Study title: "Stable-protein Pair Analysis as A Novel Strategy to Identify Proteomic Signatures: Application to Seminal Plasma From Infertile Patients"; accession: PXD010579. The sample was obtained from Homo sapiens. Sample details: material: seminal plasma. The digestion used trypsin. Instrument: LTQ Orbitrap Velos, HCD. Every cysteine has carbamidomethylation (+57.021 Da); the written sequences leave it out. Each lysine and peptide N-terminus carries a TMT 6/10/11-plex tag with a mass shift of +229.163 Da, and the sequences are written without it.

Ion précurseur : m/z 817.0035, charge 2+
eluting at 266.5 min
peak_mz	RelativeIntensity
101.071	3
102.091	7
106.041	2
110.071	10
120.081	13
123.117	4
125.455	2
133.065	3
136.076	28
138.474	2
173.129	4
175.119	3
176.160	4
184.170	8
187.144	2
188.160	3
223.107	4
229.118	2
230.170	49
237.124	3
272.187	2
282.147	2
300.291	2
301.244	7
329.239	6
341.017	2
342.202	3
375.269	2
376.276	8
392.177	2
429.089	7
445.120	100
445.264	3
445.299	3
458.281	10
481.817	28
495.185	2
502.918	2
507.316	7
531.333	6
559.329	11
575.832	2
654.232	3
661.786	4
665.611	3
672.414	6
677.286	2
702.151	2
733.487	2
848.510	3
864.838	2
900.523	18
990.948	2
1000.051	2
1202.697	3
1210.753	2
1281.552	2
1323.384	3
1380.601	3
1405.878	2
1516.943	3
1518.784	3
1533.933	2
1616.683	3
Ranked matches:
* VETLLDLIMK	99%
PTMs: only the fixed ones
Molecular formula: C69[13C]8H135N13[15N]2O20S
Calculated monoisotopic mass: 1631.9938 Da
Share of listed intensity explained: 30%
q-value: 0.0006
Protein: Ras-related protein Rab-27B (RAB27B, O00194)
Species: Homo sapiens
Neutral mass: 1631.992 Da
Specificity: one end was not made by the enzyme
Peak annotations:
- cleaved tag, 230.170
- a1, 301.244
- b1, 329.239
- y1, 376.276
- b2, 458.281
- y2, 507.316
- a3, 531.333
- b3, 559.329
- b4, 672.414
- y4, 733.487
- y5, 848.510
- b6, 900.523